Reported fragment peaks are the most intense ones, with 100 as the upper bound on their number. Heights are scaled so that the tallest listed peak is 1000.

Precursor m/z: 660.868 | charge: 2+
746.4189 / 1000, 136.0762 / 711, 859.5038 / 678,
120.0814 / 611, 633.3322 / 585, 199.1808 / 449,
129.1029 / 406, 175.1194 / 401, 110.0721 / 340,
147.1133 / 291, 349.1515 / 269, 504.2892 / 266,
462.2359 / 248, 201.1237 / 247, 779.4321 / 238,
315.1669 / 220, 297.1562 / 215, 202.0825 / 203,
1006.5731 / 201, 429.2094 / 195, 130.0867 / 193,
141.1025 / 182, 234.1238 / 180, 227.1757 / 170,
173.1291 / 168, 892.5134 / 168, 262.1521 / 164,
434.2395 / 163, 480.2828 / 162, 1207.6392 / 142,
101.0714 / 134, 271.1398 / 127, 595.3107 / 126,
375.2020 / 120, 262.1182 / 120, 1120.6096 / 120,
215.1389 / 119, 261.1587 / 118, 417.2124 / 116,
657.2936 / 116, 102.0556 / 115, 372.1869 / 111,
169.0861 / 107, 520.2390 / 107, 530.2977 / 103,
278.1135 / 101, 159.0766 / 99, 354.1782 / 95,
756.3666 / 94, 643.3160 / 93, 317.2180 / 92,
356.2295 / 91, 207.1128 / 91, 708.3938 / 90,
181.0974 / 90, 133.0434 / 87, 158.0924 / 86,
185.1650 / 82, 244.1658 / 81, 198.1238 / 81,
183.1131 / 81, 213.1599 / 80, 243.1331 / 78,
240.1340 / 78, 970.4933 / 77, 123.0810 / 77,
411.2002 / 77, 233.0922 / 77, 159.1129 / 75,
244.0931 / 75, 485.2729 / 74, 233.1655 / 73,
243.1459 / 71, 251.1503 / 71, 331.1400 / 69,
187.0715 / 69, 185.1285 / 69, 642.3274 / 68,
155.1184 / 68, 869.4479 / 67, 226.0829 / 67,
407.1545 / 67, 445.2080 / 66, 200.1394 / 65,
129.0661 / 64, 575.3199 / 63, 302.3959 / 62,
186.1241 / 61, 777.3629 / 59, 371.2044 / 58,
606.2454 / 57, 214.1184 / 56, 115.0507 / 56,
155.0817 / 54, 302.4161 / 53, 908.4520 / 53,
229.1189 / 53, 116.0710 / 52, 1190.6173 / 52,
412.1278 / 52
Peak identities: y1 = 175.1194 | y2 = 262.1521 | y3 = 504.2892 | y4 = 633.3322 | y5 = 746.4189 | y6 = 859.5038 | y7 = 1006.5731 | y8 = 1120.6096 | y9 = 1207.6392 | b2 = 201.1237 | b3 = 315.1669 | b4 = 462.2359 | b5 = 575.3199 | b8^2 = 530.2977 | y1-NH3 = 158.0924 | y9-NH3 = 1190.6173 | b2-H2O = 183.1131 | b3-H2O = 297.1562 | b4-NH3 = 445.2080 | a2 = 173.1291 | a4 = 434.2395 | SNF-H2O internal = 331.1400 | SNF internal = 349.1515 | NFL internal = 375.2020 | LEK[GG] internal = 485.2729 | immonium E = 102.0556 | immonium F = 120.0814
Proposed peptide: ISNFLLEK[GG]SR (prob. 0.99)
Modifications: a diglycine remnant of ubiquitin on K8
Elemental formula: C58H97N17O18
Monoisotopic mass: 1319.7197 Da
Intensity explained: 43%
Bond coverage: 9 of 9
Measured neutral mass: 1319.721 Da
Order not shown by the fragments: none

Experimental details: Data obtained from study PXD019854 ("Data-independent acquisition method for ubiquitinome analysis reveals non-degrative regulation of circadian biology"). Organism: Homo sapiens. Lysis in SDC buffer, reduction/alkylation, trypsin/LysC digestion; basic reversed-phase fractionation into 96 fractions concatenated into pools; K-ε-GG antibody diGly enrichment; nanoLC (50 cm C18) on Q Exactive HF-X, DDA Top12 HCD for library. The sample: strain: U2OS; material: cells; treatment: MG132 (proteasome inhibitor); dose: 10 µM; time: 4 h; medium: DMEM with 10% fetal bovine serum; extract: diGly (K-ε-GG) antibody enrichment; fraction: pool P1. Peptides were produced with trypsin as the protease. These are HCD spectra.